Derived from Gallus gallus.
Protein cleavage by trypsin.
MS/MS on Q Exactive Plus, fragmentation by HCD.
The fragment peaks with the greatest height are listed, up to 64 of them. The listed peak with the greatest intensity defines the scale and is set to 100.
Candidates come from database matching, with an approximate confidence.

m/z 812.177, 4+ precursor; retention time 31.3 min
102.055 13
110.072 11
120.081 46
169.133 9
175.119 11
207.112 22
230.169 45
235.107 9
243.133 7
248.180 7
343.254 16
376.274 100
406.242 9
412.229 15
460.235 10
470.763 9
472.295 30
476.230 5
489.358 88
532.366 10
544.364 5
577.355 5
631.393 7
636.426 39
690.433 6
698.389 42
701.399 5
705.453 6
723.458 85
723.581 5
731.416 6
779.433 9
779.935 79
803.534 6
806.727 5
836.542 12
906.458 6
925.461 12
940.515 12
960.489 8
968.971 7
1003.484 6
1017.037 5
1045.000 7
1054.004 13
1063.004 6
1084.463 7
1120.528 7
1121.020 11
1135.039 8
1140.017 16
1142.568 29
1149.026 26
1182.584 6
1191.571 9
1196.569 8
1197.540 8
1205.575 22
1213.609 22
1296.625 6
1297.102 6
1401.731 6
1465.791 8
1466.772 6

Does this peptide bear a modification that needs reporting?
Yes, as follows: a TMT 6/10/11-plex tag on the N-terminus, deamidation on N19 and a TMT 6/10/11-plex tag on K26.

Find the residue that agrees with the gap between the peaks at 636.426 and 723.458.
Delta = 87.032; match: serine (S) (residue mass 87.032).

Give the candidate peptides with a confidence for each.
(tmt)-IEPELESDAPVTSHDSSTN(deam)GLISFIK(tmt)
Match confidence: probable

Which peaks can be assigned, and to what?
immonium E 102.055; immonium H 110.072; immonium F 120.081; int. SF-CO 207.112; tag ion 230.169; int. SF 235.107; int. EL 243.133; b(1) 343.254; y(1) 376.274; b(2) 472.295; y(2) 489.358; y(3) 636.426; b(4) 698.389; y(4)-H2O 705.453; y(4) 723.458; y(5) 836.542; b(6) 940.515; b(16)^2 968.971; b(17)-H2O^2 1003.484; y(17)^2 1017.037; b(18)-H2O^2 1054.004; b(18)^2 1063.004; b(19)^2 1120.528; b(19)^2 iso1 1121.020; b(20)-H2O^2 1140.017; b(8) 1142.568; b(20)^2 1149.026; b(21)-H2O^2 1196.569; b(21)^2 1205.575; b(9) 1213.609; b(23)-H2O^2 1296.625

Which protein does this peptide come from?
Glucose-6-phosphate isomerase (GPI, A0A8V0XXA9), residues 527 to 552 (not unique: other genes encoding it, 1).